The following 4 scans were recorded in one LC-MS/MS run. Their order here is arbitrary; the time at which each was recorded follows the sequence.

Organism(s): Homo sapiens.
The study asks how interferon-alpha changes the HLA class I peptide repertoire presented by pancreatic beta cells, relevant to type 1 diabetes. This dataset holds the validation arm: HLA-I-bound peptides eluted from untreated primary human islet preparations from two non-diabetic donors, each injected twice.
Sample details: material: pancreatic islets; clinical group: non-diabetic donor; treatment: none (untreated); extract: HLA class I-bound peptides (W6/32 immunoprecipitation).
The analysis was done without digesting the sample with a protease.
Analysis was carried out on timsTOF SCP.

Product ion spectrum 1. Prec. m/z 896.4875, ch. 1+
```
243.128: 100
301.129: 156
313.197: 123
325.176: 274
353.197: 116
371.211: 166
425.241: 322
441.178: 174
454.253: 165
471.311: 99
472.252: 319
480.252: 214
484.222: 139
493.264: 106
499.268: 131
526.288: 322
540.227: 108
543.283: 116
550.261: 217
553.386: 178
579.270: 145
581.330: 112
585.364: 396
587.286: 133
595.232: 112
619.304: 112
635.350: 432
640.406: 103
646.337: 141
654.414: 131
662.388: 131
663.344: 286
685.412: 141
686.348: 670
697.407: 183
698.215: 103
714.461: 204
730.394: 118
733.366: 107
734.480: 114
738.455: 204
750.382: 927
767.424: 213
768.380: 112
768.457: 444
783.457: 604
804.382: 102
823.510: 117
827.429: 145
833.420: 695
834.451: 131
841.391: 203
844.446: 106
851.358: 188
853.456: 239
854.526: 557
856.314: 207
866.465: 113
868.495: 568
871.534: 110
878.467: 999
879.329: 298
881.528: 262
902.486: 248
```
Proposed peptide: PLVDTHSK [0.99]
Marked peaks:
| m/z | ion |
|---|---|
| 878.467 | precursor-18 |
| 750.382 | b(7) |
| 686.348 | y(6) |
| 635.350 | a(6) |
| 425.241 | b(4) |
| 526.288 | b(5) |
| 472.252 | y(4) |
| 663.344 | b(6) |
| 441.178 | int(DTHS) |
| 587.286 | y(5) |
| 353.197 | y(3)-18 |
Recorded at 23.9 min

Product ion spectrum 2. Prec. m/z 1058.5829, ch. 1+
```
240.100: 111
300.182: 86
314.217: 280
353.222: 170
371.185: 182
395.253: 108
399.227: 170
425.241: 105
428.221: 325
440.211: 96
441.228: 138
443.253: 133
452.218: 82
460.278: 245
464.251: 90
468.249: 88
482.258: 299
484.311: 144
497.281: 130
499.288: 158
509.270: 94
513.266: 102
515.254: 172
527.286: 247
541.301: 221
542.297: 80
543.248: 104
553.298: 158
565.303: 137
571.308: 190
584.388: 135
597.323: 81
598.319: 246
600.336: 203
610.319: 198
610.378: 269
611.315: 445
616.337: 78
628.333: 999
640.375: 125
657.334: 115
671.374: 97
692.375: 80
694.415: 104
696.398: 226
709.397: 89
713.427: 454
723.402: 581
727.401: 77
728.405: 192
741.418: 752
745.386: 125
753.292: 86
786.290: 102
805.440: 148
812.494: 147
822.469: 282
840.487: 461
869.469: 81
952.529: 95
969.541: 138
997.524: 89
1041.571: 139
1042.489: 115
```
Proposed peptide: SLLEQGLVEA [0.99]
Marked peaks:
| m/z | ion |
|---|---|
| 628.333 | b(6) |
| 741.418 | b(7) |
| 723.402 | b(7)-18 |
| 840.487 | b(8) |
| 713.427 | a(7) |
| 611.315 | b(6)-17 |
| 428.221 | int(LEQG) |
| 822.469 | b(8)-18 |
| 314.217 | b(3) |
| 598.319 | y(6)-18 |
| 600.336 | a(6) |
| 610.319 | b(6)-18 |
| 571.308 | b(5) |
| 399.227 | int(GLVE) |
| 553.298 | b(5)-18 |
| 812.494 | a(8) |
| 1041.571 | precursor-17 |
| 969.541 | b(9) |
| 443.253 | b(4) |
| 745.386 | y(7) |
| 952.529 | b(9)-17 |
| 616.337 | y(6) |
Recorded at 52.9 min

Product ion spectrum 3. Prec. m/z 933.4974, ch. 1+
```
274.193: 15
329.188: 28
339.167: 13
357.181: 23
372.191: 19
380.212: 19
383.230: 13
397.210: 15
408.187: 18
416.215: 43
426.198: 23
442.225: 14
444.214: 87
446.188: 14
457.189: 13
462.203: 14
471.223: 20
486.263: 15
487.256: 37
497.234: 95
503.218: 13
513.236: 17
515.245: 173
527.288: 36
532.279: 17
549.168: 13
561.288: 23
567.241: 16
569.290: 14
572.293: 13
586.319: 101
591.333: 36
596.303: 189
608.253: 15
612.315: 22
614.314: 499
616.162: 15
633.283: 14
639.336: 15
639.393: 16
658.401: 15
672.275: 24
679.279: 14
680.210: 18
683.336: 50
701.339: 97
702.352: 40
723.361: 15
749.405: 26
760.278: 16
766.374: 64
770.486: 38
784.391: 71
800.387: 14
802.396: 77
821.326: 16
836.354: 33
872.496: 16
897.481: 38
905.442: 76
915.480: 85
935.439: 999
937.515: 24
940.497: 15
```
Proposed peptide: SPTGTAVSTL [0.99]
Marked peaks:
| m/z | ion |
|---|---|
| 614.314 | b(7) |
| 596.303 | b(7)-18 |
| 515.245 | b(6) |
| 586.319 | a(7) |
| 701.339 | b(8) |
| 497.234 | b(6)-18 |
| 444.214 | b(5) |
| 915.480 | precursor-18 |
| 802.396 | b(9) |
| 784.391 | b(9)-18 |
| 683.336 | b(8)-18 |
| 416.215 | a(5) |
| 702.352 | b(8) iso1 |
| 487.256 | a(6) |
| 591.333 | y(6) |
| 527.288 | int(PTGTAV) |
| 749.405 | y(8) |
| 426.198 | b(5)-18 |
| 357.181 | int(PTGT) |
Recorded at 32.8 min

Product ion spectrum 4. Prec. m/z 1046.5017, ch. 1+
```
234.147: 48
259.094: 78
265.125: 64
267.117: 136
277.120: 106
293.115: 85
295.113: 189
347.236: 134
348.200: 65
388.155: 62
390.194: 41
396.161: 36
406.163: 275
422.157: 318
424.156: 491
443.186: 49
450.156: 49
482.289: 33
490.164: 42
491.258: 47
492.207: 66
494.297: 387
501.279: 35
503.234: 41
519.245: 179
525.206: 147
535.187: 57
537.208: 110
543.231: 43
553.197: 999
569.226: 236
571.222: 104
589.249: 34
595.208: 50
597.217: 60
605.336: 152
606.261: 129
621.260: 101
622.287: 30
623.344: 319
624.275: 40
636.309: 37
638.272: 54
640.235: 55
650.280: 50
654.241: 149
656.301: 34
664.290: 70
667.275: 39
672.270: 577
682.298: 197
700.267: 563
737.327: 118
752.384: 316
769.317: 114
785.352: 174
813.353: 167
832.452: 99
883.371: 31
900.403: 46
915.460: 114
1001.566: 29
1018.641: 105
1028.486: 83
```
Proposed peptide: MYEEFLSK [0.99]
Marked peaks:
| m/z | ion |
|---|---|
| 553.197 | b(4) |
| 672.270 | a(5) |
| 700.267 | b(5) |
| 424.156 | b(3) |
| 494.297 | y(4) |
| 623.344 | y(5) |
| 422.157 | int(YEE) |
| 752.384 | y(6) |
| 406.163 | int(EEF) |
| 569.226 | int(YEEF) |
| 295.113 | b(2) |
| 519.245 | int(EEFL) |
| 785.352 | a(6) |
| 813.353 | b(6) |
| 605.336 | y(5)-18 |
| 525.206 | a(4) |
| 267.117 | a(2) |
| 347.236 | y(3) |
| 915.460 | y(7) |
| 277.120 | int(EF) |
| 293.115 | int(YE) |
| 1028.486 | precursor-18 |
| 259.094 | int(EE) |
| 348.200 | int(FLS) |
| 265.125 | int(YE-28) |
| 388.155 | int(EEF-18) |
| 535.187 | b(4)-18 |
| 234.147 | y(2) |
| 900.403 | b(7) |
| 396.161 | a(3) |
Recorded at 29.5 min